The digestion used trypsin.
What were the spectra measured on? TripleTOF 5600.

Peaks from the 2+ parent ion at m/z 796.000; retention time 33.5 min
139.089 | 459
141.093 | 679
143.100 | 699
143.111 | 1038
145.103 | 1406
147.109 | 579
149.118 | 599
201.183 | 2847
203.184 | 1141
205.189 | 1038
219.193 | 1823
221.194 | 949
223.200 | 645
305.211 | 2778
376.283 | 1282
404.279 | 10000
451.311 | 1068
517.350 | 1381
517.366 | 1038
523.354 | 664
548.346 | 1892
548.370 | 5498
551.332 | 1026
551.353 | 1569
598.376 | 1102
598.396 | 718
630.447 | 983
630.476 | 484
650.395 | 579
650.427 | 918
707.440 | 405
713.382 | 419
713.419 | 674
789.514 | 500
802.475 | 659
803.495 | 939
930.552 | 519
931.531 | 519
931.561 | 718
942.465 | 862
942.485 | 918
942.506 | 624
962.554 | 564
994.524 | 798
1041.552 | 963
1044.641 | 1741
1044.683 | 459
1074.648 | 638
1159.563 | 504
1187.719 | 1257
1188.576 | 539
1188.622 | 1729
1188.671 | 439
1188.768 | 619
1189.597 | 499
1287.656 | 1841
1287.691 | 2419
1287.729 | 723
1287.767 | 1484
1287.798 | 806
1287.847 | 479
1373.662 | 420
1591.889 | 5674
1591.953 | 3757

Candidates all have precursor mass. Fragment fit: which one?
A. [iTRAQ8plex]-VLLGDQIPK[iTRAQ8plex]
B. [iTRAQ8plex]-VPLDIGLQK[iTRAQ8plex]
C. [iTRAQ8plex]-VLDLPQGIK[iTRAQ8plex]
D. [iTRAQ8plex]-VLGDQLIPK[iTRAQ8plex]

Which one? A, [iTRAQ8plex]-VLLGDQIPK[iTRAQ8plex].

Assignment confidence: firm
Peaks accounted for: 305.211 [whole tag]; 376.283 [a(1)]; 404.279 [b(1)]; 451.311 [y(1)]; 517.366 [b(2)]; 548.370 [y(2)]; 630.447 [b(3)]; 789.514 [y(4)]; 930.552 [b(6)]; 1074.648 [y(7)]; 1187.719 [y(8)]